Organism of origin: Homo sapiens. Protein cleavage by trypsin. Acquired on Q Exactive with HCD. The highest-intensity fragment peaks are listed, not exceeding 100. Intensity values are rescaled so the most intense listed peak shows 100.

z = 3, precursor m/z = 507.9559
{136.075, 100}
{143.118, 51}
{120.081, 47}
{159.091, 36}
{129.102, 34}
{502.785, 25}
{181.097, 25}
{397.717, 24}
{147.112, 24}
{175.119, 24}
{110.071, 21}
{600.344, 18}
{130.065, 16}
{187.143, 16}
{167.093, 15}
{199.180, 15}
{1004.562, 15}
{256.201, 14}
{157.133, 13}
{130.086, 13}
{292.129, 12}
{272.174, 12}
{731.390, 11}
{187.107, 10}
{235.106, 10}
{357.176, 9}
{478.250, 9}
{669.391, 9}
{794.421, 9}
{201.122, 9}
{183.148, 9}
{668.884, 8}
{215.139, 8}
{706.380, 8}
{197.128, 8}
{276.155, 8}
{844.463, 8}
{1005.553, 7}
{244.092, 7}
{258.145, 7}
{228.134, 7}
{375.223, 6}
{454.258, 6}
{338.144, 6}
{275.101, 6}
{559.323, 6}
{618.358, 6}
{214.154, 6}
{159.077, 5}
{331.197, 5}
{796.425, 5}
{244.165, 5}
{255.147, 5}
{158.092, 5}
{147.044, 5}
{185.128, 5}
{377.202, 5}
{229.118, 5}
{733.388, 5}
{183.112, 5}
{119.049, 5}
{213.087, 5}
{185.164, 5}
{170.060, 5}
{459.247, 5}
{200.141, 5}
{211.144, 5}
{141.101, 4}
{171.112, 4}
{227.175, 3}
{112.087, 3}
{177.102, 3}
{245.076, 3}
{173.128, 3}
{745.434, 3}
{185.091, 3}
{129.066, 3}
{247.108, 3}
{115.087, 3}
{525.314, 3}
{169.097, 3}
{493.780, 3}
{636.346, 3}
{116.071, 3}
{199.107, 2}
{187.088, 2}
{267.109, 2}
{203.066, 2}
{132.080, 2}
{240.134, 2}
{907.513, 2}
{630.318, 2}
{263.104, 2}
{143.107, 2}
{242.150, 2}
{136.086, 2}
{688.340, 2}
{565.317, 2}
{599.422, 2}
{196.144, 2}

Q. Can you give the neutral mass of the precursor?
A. Neutral mass = 3 × (m/z − 1.00728) = 1520.846 Da.

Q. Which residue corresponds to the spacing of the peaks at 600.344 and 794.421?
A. Gap 194.077: histidine (H) with carbamidomethylation, residue mass 194.080.

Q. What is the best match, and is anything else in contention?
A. YQILPLH[Carbamidomethyl]SQIPR, probability 90%

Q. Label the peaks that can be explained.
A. imm(Y) = 136.08, y8²⁺ = 502.79, y6²⁺ = 397.72, y1 = 175.12, imm(H) = 110.07, y5 = 600.34, y8 = 1004.56, b2 = 292.13, y2 = 272.17, y6 = 794.42, y7²⁺ = 454.26, b2-NH3 = 275.10, y9²⁺ = 559.32, y2-NH3 = 255.15, y1-NH3 = 158.09, imm(R-NH3) = 112.09, y8-H2O²⁺ = 493.78, y7 = 907.51

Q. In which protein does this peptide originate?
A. ATP-dependent RNA helicase A (DHX9, Q08211), residues 681 to 692.

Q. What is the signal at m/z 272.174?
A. m/z 272.174, ion y2, the last 2 residues (PR), charge 1+.

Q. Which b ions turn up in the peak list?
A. b2.